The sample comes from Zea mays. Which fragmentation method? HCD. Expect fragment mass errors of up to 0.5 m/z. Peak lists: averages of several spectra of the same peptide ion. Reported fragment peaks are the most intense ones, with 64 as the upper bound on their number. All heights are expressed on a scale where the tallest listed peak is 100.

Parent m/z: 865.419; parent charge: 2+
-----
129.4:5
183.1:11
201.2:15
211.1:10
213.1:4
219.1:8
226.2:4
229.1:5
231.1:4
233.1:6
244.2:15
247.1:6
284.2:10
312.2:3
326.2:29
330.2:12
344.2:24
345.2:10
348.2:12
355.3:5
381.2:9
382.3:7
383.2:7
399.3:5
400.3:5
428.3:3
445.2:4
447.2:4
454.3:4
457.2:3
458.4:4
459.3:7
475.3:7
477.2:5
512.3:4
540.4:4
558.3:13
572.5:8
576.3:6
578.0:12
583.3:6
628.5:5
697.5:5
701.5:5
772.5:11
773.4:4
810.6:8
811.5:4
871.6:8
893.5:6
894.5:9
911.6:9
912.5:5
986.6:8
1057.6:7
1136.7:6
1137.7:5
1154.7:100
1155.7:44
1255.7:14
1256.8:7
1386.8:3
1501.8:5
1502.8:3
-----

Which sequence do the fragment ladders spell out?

Precursor record: m/z 865.419 | charge 2+ | neutral mass 1728.823 Da.

Stepping through the y ions from the C-terminus, beginning from water plus a proton (19.018):
y2 244.2: +225.2 = perhaps K/Q + P (order unknown)
y4 458.4: +214.2 = perhaps D + V, or L/I + T (order unknown)
y5 572.5: +114.1 = N
y6 701.5: +129.0 = E
y7 772.5: +71.0 = A
y8 871.6: +99.1 = V
y9 986.6: +115.0 = D
y10 1057.6: +71.0 = A
y11 1154.7: +97.1 = P
y12 1255.7: +101.0 = T
y13 1386.8: +131.1 = M
y14 1501.8: +115.0 = D
Delta mass, final y ion to intact peptide (MH+): 228.0 = perhaps D + L/I, or E + V, or M + P, or N + N (order unknown)

Starting from a proton (1.007), the b series reads from the N-terminus:
b2 229.1: +228.1 = perhaps D + L/I, or E + V, or M + P, or N + N (order unknown)
b3 344.2: +115.1 = D
b4 475.3: +131.1 = M
b5 576.3: +101.0 = T

Together the steps give <228.1>DMTPADVAEN<214.2><225.2>, with each open stretch written as its mass.

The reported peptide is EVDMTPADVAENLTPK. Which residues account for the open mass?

The gap of 228.1 is EV, calculated 228.111.
The gap of 214.2 is LT, calculated 214.132.
The gap of 225.2 is PK, calculated 225.148.
Its calculated mass is 1728.824 Da, and the precursor gives 1728.823.

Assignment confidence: high
Ion assignments:
y11+: 1154.7
y11+ iso1: 1155.7
b3-H2O+: 326.2
b3+: 344.2
y2+: 244.2
a2+: 201.2
y12+: 1255.7
b5-H2O+: 558.3
y11++: 578.0
y7+: 772.5
b2-H2O+: 211.1
y8+: 871.6
y9+: 986.6
y5+: 572.5
y12+ iso1: 1256.8
b4+: 475.3
y10+: 1057.6
y11-H2O+: 1136.7
b5+: 576.3
y6+: 701.5
y14+: 1501.8
y12++: 628.5
b2+: 229.1
y4+: 458.4
y7+ iso1: 773.4
a4+: 447.2
y2-H2O+: 226.2
y13+: 1386.8
y14+ iso1: 1502.8
b4-H2O+: 457.2